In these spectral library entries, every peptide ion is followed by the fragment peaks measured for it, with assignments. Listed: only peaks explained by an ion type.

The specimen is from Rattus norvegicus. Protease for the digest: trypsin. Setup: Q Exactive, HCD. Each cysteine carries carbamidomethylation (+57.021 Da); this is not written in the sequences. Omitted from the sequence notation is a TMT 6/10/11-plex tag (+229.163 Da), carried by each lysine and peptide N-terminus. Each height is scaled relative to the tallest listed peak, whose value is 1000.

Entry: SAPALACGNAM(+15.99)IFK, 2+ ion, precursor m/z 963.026
931.0236[1000] p-64^2
230.1702[597] whole tag
388.2392[583] b2
317.2021[411] b1
523.3439[362] y2
376.2756[338] y1
360.2441[309] a2
556.3293[292] b4
669.4128[273] b5
1473.8083[272] y12-64
740.4499[229] b6
719.4656[193] y4-64
1121.5977[177] y8-64
636.4281[171] y3
1192.6365[171] y9-64
289.2073[121] a1
641.4186[115] a5
1142.5848[110] b10
1071.5431[102] b9
790.5004[92] y5-64
528.3329[77] a4
1305.7197[76] y10-64
169.0973[74] int(AP)
1225.6136[67] b11-64
900.4795[65] b7
904.5413[59] y6-64
282.1813[59] int(PAL)
485.2907[55] b3
P(correct): 99%

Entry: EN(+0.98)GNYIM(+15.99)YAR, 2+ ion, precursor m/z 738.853
706.8530[1000] p-64^2
474.2392[686] b2
939.4667[499] y8-64
175.1188[280] y1
136.0755[247] imm(Y)
230.1700[221] whole tag
808.3673[204] b5
359.2121[172] b1
1054.4929[133] y9-64
921.4515[120] b6
331.2176[115] a1
780.3718[110] a5
893.4570[109] a6
645.3040[108] b4
1004.4854[81] b7-64
229.1292[80] y2-17
158.0923[63] y1-17
392.1919[43] y3-17
409.2179[39] y3
492.2552[37] y4-64
112.0872[33] imm(R-17)
246.1563[31] y2
1167.5468[31] b8-64
P(correct): 99%

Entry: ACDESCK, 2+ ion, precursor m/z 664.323
230.1700[1000] whole tag
576.2644[541] b3
752.3799[326] y4
623.3379[232] y3
301.2070[209] b1
273.2122[203] a1
705.3060[195] b4
376.2757[184] y1
1027.4375[182] y6
536.3060[125] y2
867.4061[105] y5
461.2371[104] b2
792.3376[102] b5
952.3666[68] b6
924.3755[68] a6
655.3178[61] p-18^2
677.3088[54] a4
734.3679[48] y4-18
433.2433[46] a2
764.3447[36] a5
P(correct): 99%

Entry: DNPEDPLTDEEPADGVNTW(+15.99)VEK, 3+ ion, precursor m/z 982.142
800.3604[1000] b5
505.3156[284] y2
376.2744[280] y1
459.2379[256] b2
230.1695[252] whole tag
685.3364[201] b4
604.3863[182] y3
1021.5458[152] y6
788.4471[149] y4-18
1010.4958[138] b7
341.1453[127] int(NPE)
284.1235[125] int(PAD)
345.1958[107] b1
217.0812[99] int(TD)
907.5066[96] y5
141.1018[90] int(PA-28)
427.2181[45] int(DPLT)
657.3391[40] a4
169.0965[33] int(PA)
431.2454[33] a2
245.0764[32] int(ED)
312.1914[29] int(PLT)
806.4634[29] y4
487.3080[28] y2-18
216.0963[28] int(NT)
442.2123[27] b2-17
P(correct): 90%